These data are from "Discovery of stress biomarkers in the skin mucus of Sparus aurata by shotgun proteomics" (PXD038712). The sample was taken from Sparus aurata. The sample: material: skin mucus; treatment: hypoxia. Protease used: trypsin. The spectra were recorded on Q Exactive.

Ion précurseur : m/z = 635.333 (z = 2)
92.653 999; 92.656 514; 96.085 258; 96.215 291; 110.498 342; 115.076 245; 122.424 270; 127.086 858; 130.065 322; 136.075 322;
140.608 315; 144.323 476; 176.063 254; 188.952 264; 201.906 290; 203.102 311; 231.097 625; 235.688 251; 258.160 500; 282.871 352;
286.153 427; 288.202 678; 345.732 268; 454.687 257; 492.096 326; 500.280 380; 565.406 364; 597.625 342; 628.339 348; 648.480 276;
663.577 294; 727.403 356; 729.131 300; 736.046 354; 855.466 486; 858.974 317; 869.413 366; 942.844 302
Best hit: VWEQVQPDLR (0.99)
Intensity explained: 22%
Bond coverage: 6 of 9
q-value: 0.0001
Protein: Aminoacyl tRNA synthetase complex interacting multifunctional protein 1a (AIMP1, A0A671WZG6)
Precursor neutral mass: 1268.651 Da
Fragment matches: 288.202 is y2+ | 258.160 is a2+ | 855.466 is y7+ | 286.153 is b2+ | 500.280 is y4+ | 727.403 is y6+ | 628.339 is y5+